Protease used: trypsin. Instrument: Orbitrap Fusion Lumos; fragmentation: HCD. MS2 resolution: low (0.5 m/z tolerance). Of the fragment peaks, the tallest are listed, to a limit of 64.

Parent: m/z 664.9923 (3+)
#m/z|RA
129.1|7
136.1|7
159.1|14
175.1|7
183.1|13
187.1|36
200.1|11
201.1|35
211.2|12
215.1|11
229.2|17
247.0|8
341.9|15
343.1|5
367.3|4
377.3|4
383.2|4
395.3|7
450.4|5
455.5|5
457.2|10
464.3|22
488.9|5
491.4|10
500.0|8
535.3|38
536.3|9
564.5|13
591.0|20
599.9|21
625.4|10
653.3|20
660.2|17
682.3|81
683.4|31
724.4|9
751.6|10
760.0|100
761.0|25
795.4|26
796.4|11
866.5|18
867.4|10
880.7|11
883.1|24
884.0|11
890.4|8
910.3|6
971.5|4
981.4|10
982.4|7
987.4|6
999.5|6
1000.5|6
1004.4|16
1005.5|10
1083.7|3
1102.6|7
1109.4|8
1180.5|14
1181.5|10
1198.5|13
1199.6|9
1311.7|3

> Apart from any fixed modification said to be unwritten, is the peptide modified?
None to report.

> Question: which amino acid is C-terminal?
Arginine, symbol R.

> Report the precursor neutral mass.
First m/z − 1.00728, then × 3: 1991.955 Da.

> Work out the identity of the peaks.
175.1 = y1 +R, 377.3 = y3 +MA, 464.3 = y4 +S, 535.3 = y5 +A, 682.3 = y6 +F, 341.9 = y6++, 795.4 = y7 +I, 866.5 = y8 +A, 760.0 = y14++, 883.1 = y16++ +MD, 229.2 = b2 +EV, 999.5 = b9, 564.5 = b10++ +Q, 1198.5 = b11 +A, 599.9 = b11++, 1311.7 = b12 +I, 488.9 = y9-H2O++, 211.2 = b2-H2O, 457.2 = b4-H2O, 491.4 = b9-H2O++, 1180.5 = b11-H2O, 201.1 = a2, 536.3 = y5 13C, 683.4 = y6 13C, 796.4 = y7 13C, 867.4 = y8 13C, 1181.5 = b11-H2O 13C, 1199.6 = b11 13C

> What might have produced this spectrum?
{"EVMDPREAAQAIFASMAR": "99%"}

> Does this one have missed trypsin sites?
Missed after R6; count 1.

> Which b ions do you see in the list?
b2, b9, b10, b11 and b12.